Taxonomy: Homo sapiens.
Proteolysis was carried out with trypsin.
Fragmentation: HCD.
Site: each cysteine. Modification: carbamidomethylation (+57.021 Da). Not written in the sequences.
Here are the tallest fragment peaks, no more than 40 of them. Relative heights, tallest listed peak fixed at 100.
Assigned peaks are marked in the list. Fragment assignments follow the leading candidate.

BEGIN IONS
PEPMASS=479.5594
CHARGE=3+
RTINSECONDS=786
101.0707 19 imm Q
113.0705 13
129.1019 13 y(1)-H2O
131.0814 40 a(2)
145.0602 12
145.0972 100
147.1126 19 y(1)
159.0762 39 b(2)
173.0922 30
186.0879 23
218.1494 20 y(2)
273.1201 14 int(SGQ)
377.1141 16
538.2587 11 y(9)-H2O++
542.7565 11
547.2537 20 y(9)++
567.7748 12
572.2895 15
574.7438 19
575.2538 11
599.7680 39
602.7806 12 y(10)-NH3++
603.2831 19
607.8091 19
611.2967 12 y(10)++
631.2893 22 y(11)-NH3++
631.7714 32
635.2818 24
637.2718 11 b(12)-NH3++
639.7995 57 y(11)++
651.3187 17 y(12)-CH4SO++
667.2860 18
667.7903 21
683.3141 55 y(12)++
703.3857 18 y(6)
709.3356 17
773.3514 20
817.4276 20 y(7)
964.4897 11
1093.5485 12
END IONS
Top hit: ASGQEM(+15.99)NGKNWAK - near certain
Formula: C59H93N19O21S | Mass error: +3.4 ppm | Measured neutral mass: 1435.656 Da